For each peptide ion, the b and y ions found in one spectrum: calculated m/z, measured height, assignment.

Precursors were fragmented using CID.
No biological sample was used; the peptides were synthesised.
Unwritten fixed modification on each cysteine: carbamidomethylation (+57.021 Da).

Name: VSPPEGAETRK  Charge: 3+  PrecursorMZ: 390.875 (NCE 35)
[
1) 147.113,1% y1
2) 152.111,1% y2 2+
3) 187.108,12% b2
4) 202.634,1% y3 2+
5) 267.156,1% y4 2+
6) 284.160,1% b3
7) 303.214,1% y2
8) 331.185,1% y6 2+
9) 381.213,1% b4
10) 404.262,1% y3
11) 444.233,1% y8 2+
12) 492.759,100% y9 2+
13) 510.256,1% b5
14) 512.757,1% b10 2+
15) 533.304,1% y4
16) 536.275,9% y10 2+
17) 638.314,1% b7
18) 661.363,1% y6
19) 767.357,1% b8
20) 887.458,1% y8
]

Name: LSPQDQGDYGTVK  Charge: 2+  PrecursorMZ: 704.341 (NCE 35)
[
1) 201.123,1% b2
2) 246.181,3% y2
3) 298.176,1% b3
4) 347.229,4% y3
5) 370.185,2% y7 2+
6) 404.250,13% y4
7) 426.235,6% b4
8) 434.214,1% y8 2+
9) 541.262,39% b5
10) 555.757,4% y10 2+
11) 567.314,62% y5
12) 604.283,11% y11 2+
13) 647.799,70% y12 2+
14) 669.320,21% b6
15) 682.341,11% y6
16) 726.342,2% b7
17) 739.362,59% y7
18) 841.369,23% b8
19) 867.421,100% y8
20) 982.448,66% y9
21) 1004.432,8% b9
22) 1061.453,7% b10
23) 1110.506,12% y10
24) 1162.501,4% b11
25) 1207.559,33% y11
26) 1261.570,8% b12
27) 1294.591,1% y12
]

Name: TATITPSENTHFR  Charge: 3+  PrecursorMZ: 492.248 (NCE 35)
[
1) 173.092,8% b2
2) 175.119,1% y1
3) 230.127,1% y3 2+
4) 274.140,3% b3
5) 280.651,2% y4 2+
6) 322.187,2% y2
7) 387.224,3% b4
8) 402.193,1% y6 2+
9) 445.709,2% y7 2+
10) 459.246,5% y3
11) 488.271,1% b5
12) 494.236,11% y8 2+
13) 544.760,83% y9 2+
14) 560.294,2% y4
15) 577.278,1% b11 2+
16) 585.324,1% b6
17) 601.302,17% y10 2+
18) 650.812,1% b12 2+
19) 651.826,100% y11 2+
20) 672.356,1% b7
21) 674.337,2% y5
22) 687.344,3% y12 2+
23) 801.399,1% b8
24) 803.379,1% y6
25) 890.411,1% y7
26) 915.442,1% b9
27) 987.464,1% y8
28) 1016.490,1% b10
29) 1088.512,1% y9
30) 1201.596,1% y10
]

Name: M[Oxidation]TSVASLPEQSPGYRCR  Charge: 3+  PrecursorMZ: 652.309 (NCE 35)
[
1) 246.129,1% y3 2+
2) 249.090,10% b2
3) 335.150,1% y2
4) 336.122,2% b3
5) 356.171,1% y5 2+
6) 404.698,2% y6 2+
7) 435.191,3% b4
8) 448.214,2% y7 2+
9) 491.251,1% y3
10) 506.228,3% b5
11) 512.243,5% y8 2+
12) 576.764,2% y9 2+
13) 593.260,2% b6
14) 625.291,87% y10 2+
15) 681.833,16% y11 2+
16) 706.344,1% b7
17) 725.349,48% y12 2+
18) 760.867,100% y13 2+
19) 803.397,1% b8
20) 808.388,2% y6
21) 810.402,55% y14 2+
22) 810.888,55% b15 2+
23) 853.918,57% y15 2+
24) 890.903,2% b16 2+
25) 895.420,2% y7
26) 904.441,6% y16 2+
27) 932.439,1% b9
28) 1023.479,1% y8
29) 1060.498,1% b10
30) 1147.530,1% b11
31) 1244.583,1% b12
32) 1301.604,1% b13
]